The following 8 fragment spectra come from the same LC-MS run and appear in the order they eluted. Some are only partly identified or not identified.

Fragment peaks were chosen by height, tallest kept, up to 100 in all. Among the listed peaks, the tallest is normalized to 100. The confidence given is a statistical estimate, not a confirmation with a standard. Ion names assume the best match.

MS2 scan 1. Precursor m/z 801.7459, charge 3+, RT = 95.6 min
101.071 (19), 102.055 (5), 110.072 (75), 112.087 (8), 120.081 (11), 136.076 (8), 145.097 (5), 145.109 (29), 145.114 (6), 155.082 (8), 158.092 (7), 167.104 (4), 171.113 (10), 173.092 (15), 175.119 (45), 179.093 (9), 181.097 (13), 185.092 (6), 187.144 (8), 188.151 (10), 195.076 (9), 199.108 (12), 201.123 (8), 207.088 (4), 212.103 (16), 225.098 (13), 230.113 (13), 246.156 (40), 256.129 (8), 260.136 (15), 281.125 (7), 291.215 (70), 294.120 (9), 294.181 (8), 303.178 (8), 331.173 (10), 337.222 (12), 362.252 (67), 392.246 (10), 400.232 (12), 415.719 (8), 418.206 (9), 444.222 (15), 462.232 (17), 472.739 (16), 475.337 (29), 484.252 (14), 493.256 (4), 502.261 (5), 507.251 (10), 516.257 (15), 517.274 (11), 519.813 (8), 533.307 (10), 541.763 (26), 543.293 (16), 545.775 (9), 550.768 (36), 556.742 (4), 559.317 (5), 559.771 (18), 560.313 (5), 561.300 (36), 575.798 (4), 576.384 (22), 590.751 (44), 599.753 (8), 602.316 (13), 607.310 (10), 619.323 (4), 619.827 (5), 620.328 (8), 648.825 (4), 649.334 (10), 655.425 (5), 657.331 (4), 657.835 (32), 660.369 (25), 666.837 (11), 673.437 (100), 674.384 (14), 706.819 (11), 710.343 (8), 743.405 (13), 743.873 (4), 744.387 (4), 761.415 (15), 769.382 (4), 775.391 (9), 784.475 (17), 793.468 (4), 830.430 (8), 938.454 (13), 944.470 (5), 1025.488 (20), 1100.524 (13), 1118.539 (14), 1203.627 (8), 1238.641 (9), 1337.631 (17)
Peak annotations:
101.071 imm(Q)
102.055 imm(E)
112.087 imm(R-NH3)
145.109 whole tag
291.215 y1
337.222 y5++
362.252 y2
392.246 y6-H2O++
415.719 b6-H3PO4++
472.739 b7-H3PO4++
475.337 y3
516.257 b8-H3PO4++
559.771 b9-H3PO4++
576.384 y4
599.753 b9-H2O++
655.425 y5-H2O
666.837 b11-H3PO4++
673.437 y5
706.819 b11-H2O++
743.405 b5-H2O
744.387 b5-NH3
761.415 b5
784.475 y6-NH3
830.430 b6-H3PO4
944.470 b7-H3PO4
1118.539 b9-H3PO4
Top hit: [iTRAQ4plex]-MLRSES[Phospho]NSSITATQPTLAK[iTRAQ4plex]
Match confidence: fairly confident, 95%
Theoretical neutral mass: 2402.2120 Da
Cleavages seen: 6 of 18

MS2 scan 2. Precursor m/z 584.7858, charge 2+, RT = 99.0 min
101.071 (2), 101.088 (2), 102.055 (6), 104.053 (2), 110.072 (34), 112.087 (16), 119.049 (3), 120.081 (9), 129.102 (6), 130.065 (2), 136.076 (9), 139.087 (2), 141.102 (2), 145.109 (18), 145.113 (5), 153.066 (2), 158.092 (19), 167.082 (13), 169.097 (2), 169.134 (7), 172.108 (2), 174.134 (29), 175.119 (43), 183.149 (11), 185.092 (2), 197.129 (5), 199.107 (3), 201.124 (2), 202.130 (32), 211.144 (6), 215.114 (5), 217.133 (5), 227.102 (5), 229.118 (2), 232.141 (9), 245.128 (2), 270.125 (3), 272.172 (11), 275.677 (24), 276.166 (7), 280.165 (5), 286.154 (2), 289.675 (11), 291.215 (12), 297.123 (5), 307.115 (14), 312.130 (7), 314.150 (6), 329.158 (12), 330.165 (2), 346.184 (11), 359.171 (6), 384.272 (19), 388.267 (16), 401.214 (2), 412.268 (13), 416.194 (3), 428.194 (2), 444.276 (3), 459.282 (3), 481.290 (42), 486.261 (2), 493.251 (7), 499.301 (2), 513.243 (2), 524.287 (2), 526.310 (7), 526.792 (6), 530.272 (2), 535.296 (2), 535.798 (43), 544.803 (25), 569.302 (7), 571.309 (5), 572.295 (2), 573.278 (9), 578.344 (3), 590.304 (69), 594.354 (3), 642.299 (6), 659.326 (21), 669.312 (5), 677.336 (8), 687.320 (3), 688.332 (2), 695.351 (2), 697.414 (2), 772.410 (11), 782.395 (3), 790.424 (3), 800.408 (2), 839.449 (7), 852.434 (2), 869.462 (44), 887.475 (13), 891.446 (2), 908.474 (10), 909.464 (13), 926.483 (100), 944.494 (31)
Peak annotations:
112.087 imm(R-NH3)
120.081 imm(F)
145.109 whole tag
158.092 y1-NH3
174.134 a1
175.119 y1
183.149 internal PL-CO
202.130 b1
211.144 internal PL
215.114 y2-NH3
217.133 internal PF-CO
232.141 y2
245.128 internal PF
329.158 y3-NH3
330.165 y6-H3PO4++
346.184 y3
359.171 internal PFN
384.272 a3
412.268 b3
416.194 internal PFNG
481.290 b4-H3PO4
493.251 y4
535.798 parent-H3PO4++
573.278 y5-NH3
578.344 b5-H3PO4
590.304 y5
659.326 y6-H3PO4
772.410 y7-H3PO4
839.449 b7-H3PO4
869.462 y8-H3PO4
Top hit: [iTRAQ4plex]-GPLS[Phospho]PFNGR
Match confidence: confident, 99%
Theoretical neutral mass: 1167.5560 Da
Cleavages seen: 7 of 8

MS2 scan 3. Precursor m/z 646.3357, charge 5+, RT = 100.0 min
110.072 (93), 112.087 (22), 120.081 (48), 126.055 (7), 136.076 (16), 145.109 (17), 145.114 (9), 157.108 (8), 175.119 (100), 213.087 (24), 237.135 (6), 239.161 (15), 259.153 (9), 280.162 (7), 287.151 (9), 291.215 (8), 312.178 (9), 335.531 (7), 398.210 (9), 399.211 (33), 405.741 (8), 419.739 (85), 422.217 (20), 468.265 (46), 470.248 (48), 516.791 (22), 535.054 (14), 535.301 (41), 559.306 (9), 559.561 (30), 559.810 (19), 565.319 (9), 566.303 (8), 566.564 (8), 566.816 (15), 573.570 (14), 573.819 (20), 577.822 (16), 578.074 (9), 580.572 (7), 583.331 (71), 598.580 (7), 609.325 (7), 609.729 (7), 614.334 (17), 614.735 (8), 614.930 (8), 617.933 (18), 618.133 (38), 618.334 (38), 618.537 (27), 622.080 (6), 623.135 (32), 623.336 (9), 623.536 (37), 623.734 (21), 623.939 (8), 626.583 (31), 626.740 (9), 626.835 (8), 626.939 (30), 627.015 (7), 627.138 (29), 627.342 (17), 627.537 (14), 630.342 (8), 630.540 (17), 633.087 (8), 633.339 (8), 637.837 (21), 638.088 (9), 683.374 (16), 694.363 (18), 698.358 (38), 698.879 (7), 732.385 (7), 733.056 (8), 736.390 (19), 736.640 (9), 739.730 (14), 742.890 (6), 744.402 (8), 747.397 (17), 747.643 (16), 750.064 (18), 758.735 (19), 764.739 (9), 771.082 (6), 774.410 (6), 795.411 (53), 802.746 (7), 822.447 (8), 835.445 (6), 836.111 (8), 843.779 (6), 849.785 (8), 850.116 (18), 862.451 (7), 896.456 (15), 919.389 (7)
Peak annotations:
110.072 imm(H)
112.087 imm(R-NH3)
120.081 imm(F)
136.076 imm(Y)
145.109 whole tag
157.108 y1-H2O
175.119 y1
213.087 internal PD
259.153 b1
312.178 y2
398.210 y7++
399.211 y3
419.739 b5++
422.217 b2
468.265 b6++
470.248 y4
516.791 b7++
535.301 b3
565.319 b8++
566.303 y5-NH3
583.331 y5
626.740 parent-H3PO4^5
626.939 parent-H3PO4^5 isotope
627.138 parent-H3PO4^5 2nd isotope
627.342 parent-H3PO4^5 3rd isotope
698.358 y6
795.411 y7
822.447 y15-H3PO4++
896.456 y8
Top hit: [iTRAQ4plex]-NYLFRPPPPYPRPRPATS[Phospho]TPDLASHR
Match confidence: leaning, 65%
Other possibilities: [iTRAQ4plex]-NYLFRPPPPYPRPRPATST[Phospho]PDLASHR - doubtful, 15%; [iTRAQ4plex]-NYLFRPPPPYPRPRPAT[Phospho]STPDLASHR - doubtful, 10%
The peaks do not settle the modification site.

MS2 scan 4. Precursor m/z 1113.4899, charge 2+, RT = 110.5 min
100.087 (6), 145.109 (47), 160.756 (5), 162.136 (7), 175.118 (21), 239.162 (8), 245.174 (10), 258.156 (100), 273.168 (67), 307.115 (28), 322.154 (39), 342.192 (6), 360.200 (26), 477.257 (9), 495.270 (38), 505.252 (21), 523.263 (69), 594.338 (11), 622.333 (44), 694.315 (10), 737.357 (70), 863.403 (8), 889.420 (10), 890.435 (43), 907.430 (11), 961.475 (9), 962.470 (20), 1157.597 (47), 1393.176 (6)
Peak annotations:
145.109 whole tag
175.118 y1
245.174 a1
258.156 y2-CH4SO
273.168 b1
322.154 y2
342.192 b2-H2O
360.200 b2
495.270 a3
505.252 b3-H2O
523.263 b3
594.338 a4
622.333 b4
694.315 y6-CH4SO
737.357 b5
890.435 y8-CH4SO
907.430 b7-H3PO4
961.475 y9-CH4SO
1157.597 y11-CH4SO
Top hit: [iTRAQ4plex]-QSYVDTS[Phospho]PVAPVSYADM[Oxidation]R
Match confidence: tentative, 50%
Other possibilities: [iTRAQ4plex]-QSYVDT[Phospho]SPVAPVSYADM[Oxidation]R - doubtful, 25%; [iTRAQ4plex]-QSYVDTSPVAPVSY[Phospho]ADM[Oxidation]R - doubtful, 10%; [iTRAQ4plex]-QSYVDTSPVAPVS[Phospho]YADM[Oxidation]R - doubtful, 5%
The peaks do not settle the modification site.

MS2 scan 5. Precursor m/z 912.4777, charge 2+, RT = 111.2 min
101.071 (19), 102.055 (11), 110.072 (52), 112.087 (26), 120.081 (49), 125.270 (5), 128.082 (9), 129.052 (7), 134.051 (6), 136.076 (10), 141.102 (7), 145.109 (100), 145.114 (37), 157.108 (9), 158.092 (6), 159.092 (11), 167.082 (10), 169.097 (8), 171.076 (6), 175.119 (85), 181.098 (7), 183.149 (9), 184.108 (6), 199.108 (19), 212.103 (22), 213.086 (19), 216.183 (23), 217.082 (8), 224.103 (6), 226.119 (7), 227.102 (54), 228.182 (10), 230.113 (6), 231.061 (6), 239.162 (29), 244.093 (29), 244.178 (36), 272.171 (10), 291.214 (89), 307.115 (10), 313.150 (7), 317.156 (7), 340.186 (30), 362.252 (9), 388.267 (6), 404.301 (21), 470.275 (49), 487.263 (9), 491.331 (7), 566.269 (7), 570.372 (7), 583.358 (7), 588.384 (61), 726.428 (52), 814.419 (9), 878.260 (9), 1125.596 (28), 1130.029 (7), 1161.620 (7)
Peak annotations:
102.055 imm(E)
145.109 whole tag
216.183 a1
244.178 b1
291.214 y1
313.150 internal PNT
340.186 internal PEL
404.301 y2
470.275 b3
491.331 y3
570.372 y4-H2O
583.358 b4
588.384 y4
Top hit: [iTRAQ4plex]-VPELPNTSSS[Phospho]PSLK[iTRAQ4plex]
Match confidence: tentative, 55%
Other possibilities: [iTRAQ4plex]-VPELPNTS[Phospho]SSPSLK[iTRAQ4plex] - doubtful, 15%; [iTRAQ4plex]-VPELPNT[Phospho]SSSPSLK[iTRAQ4plex] - doubtful, 15%; [iTRAQ4plex]-VPELPNTSS[Phospho]SPSLK[iTRAQ4plex] - doubtful, 10%
The peaks do not settle the modification site.

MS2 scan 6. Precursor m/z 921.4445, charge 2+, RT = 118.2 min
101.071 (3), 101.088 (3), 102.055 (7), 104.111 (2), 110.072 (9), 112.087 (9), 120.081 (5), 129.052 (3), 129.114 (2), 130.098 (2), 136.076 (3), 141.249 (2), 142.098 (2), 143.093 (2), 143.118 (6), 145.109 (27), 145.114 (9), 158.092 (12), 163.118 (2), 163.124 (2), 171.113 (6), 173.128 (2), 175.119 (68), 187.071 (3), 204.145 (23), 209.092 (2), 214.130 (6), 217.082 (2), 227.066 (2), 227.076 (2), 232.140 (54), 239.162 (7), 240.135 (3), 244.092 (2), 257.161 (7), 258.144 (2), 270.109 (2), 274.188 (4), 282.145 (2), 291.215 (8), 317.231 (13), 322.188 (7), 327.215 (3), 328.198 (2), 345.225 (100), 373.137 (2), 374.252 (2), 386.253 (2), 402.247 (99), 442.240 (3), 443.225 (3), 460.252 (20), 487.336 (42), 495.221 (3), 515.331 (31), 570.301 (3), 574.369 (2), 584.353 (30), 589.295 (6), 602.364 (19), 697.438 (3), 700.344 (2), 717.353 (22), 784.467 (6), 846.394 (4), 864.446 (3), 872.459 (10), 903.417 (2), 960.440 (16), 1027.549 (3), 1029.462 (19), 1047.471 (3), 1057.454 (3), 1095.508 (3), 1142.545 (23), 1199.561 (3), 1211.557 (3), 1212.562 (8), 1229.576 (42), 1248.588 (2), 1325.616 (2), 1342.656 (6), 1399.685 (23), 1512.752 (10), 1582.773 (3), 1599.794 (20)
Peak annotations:
101.071 imm(Q)
102.055 imm(E)
112.087 imm(R-NH3)
129.114 imm(R)
143.118 internal LG-CO
145.109 whole tag
158.092 y1-NH3
171.113 internal LG
175.119 y1
187.071 internal GE
204.145 a1
232.140 b1
240.135 internal GLS-H2O
244.092 internal GGE
257.161 y2-NH3
258.144 internal GLS
274.188 y2
317.231 a2
327.215 b2-H2O
328.198 y3-NH3
345.225 b2
373.137 internal QED
374.252 a3
402.247 b3
442.240 y4-H2O
443.225 y4-NH3
460.252 y4
487.336 a4
515.331 b4
574.369 a5
584.353 b5-H2O
589.295 y5
602.364 b5
697.438 b6-H2O
700.344 y14-H3PO4++
717.353 y6
784.467 b7-H3PO4
846.394 y7
872.459 parent-H3PO4++
903.417 y8
960.440 y9
1027.549 b10-H3PO4
1029.462 y10-H3PO4
1142.545 y11-H3PO4
1229.576 y12-H3PO4
1342.656 y13-H3PO4
1399.685 b13-H3PO4
Top hit: [iTRAQ4plex]-SLGLSLS[Phospho]GGEQEDAVR
Match confidence: confident, 99%
Theoretical neutral mass: 1840.8690 Da
Cleavages seen: 13 of 15

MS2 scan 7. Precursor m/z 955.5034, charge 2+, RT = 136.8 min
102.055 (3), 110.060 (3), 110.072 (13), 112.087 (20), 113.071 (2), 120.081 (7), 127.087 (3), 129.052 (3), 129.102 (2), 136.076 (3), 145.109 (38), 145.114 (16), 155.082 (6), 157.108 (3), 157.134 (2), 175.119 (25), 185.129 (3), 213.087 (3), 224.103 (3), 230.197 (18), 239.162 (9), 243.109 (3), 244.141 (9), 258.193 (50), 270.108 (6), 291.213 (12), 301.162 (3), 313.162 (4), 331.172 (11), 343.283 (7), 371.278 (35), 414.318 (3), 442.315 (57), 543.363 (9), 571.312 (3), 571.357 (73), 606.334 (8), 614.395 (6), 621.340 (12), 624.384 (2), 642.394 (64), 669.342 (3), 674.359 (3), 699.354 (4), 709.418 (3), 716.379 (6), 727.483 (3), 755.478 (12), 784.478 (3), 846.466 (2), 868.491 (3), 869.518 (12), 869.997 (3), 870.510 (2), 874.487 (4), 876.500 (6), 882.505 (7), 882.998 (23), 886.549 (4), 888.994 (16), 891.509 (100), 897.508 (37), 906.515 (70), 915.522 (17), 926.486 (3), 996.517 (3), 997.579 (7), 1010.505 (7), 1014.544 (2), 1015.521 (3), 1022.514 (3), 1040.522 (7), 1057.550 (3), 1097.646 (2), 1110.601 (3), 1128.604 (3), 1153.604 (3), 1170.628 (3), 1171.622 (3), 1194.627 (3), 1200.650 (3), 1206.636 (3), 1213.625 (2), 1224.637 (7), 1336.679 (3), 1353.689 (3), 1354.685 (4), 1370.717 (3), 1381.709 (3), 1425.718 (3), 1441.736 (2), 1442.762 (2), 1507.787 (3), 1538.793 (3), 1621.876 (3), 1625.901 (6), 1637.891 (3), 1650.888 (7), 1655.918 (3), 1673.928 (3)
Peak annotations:
102.055 imm(E)
112.087 imm(R-NH3)
145.109 whole tag
157.108 y1-H2O
157.134 internal LA-CO
175.119 y1
185.129 internal LA
230.197 a1
243.109 internal NQ
244.141 y2-H3PO4
258.193 b1
331.172 y3-H3PO4
343.283 a2
371.278 b2
414.318 a3
442.315 b3
543.363 a4
571.357 b4
614.395 a5
621.340 y11-H3PO4++
624.384 b5-H2O
642.394 b5
716.379 y6-H3PO4
727.483 a6
755.478 b6
869.518 b7
906.515 parent-H3PO4++
997.579 b8
1057.550 y9-H3PO4
1170.628 y10-H3PO4
1171.622 y10-H3PO4 isotope
1370.717 y12-H3PO4
Top hit: [iTRAQ4plex]-LLAEALNQVTQRSS[Phospho]R
Match confidence: fairly confident, 85%
Other possibilities: [iTRAQ4plex]-LLAEALNQVTQRS[Phospho]SR - doubtful, 10%
The peaks do not settle the modification site.
Theoretical neutral mass: 1908.9904 Da
Cleavages seen: 9 of 14

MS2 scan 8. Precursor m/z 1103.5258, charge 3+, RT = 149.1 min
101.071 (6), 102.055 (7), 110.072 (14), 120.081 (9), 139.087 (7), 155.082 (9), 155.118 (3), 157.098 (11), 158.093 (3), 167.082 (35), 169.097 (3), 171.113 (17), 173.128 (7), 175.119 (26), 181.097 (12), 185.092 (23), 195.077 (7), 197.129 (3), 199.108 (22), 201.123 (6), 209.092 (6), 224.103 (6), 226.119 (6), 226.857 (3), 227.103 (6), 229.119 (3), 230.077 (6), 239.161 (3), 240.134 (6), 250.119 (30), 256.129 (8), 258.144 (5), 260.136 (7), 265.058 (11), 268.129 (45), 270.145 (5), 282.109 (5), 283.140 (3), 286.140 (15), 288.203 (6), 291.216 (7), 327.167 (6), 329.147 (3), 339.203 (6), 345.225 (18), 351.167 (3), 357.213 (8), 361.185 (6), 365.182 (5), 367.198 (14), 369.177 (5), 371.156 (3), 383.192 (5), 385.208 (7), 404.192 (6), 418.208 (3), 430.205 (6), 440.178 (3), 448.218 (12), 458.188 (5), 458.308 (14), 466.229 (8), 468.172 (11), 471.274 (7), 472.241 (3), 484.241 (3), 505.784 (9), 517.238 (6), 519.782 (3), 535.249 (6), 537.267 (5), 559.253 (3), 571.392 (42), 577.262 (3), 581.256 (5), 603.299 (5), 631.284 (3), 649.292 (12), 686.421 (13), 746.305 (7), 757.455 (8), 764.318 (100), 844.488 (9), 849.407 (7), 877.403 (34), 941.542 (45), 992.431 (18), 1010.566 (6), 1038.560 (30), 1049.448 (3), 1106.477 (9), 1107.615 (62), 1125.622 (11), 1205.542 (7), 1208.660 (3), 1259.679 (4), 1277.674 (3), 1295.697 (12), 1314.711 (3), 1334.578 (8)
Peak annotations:
102.055 imm(E)
157.098 internal GV
158.093 y1-NH3
167.082 internal PS-H2O
171.113 internal LG
173.128 internal TV-CO
175.119 y1
181.097 internal PT-H2O
185.092 internal PS
199.108 internal PT
201.123 internal TV
209.092 internal EP-H2O
227.103 internal EP
229.119 internal DI
230.077 internal ND
256.129 internal PSA
260.136 b1
265.058 internal PS[Phospho]
268.129 internal GVE-H2O
286.140 internal GVE
288.203 y2
345.225 y3
361.185 b2
371.156 internal PSAD
383.192 internal GVEP
385.208 internal PSTV
430.205 b3-H2O
448.218 b3
458.308 y4
471.274 y9++
472.241 internal PSTVS
484.241 internal PTPST
505.784 y10-H3PO4++
517.238 b4-H2O
535.249 b4
571.392 y5
603.299 y11++
631.284 b5-H2O
649.292 b5
686.421 y6
746.305 b6-H2O
757.455 y7
764.318 b6
844.488 y8
849.407 a7
877.403 b7
941.542 y9
1010.566 y10-H3PO4
1107.615 y11-H3PO4
1208.660 y12-H3PO4
1295.697 y13-H3PO4
Top hit: [iTRAQ4plex]-DTSSNDINGGVEPTPSTVSTPS[Phospho]PSADLLGLR
Match confidence: confident, 98%
Theoretical neutral mass: 3307.5579 Da
Cleavages seen: 17 of 30

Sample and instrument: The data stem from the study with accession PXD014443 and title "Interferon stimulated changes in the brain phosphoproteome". Source organism: Mus musculus. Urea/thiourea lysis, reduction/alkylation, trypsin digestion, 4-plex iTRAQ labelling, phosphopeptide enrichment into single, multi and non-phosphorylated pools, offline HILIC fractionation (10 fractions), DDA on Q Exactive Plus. The sample: material: primary astrocytes; extract: singly phosphorylated peptides; fraction: 2. Proteins were proteolysed with trypsin.